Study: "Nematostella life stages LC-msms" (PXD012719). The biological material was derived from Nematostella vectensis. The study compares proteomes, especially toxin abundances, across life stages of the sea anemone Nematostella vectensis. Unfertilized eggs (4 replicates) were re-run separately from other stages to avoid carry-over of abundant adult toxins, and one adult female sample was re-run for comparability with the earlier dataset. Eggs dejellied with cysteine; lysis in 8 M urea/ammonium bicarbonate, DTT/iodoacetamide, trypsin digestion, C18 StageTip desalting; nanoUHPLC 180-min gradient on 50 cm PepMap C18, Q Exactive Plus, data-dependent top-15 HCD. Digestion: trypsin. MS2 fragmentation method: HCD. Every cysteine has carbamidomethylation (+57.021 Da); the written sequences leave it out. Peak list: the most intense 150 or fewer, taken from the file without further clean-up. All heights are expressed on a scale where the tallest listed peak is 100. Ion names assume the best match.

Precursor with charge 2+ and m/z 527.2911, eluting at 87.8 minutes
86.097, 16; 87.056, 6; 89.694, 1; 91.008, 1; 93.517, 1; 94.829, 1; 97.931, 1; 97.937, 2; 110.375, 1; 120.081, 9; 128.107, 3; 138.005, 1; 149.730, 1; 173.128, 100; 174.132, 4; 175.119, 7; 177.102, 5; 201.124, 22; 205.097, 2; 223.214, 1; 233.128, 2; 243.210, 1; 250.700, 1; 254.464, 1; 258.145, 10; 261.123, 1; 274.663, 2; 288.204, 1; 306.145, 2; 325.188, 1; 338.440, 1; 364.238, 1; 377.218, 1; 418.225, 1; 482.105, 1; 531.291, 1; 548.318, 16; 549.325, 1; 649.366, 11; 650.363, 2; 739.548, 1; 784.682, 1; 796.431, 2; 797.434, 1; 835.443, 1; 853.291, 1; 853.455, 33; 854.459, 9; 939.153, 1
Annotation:
  175.12 y1 +R
  288.20 y2 +L
  548.32 y4 +PY
  274.66 y4 2+
  649.37 y5 +T
  325.19 y5 2+
  796.43 y6 +F
  853.46 y7 +G
  201.12 b2 +SL
  258.15 b3 +G
  531.29 y4-NH3
  835.44 y7-H2O
  418.23 y7-H2O 2+
  173.13 a2
  177.10 int(GF-CO)
  205.10 int(GF)
  233.13 int(PY-CO)
  261.12 int(PY)
  306.15 int(GFT)
  86.10 imm L/I
  120.08 imm F
  174.13 a2 isotope
  549.33 y4 isotope
  797.43 y6 isotope
  854.46 y7 isotope
Candidate: SLGFTPYLR - high
Modified residues: none
Molecular formula: C50H76N12O13
Calculated monoisotopic mass: 1052.5655 Da
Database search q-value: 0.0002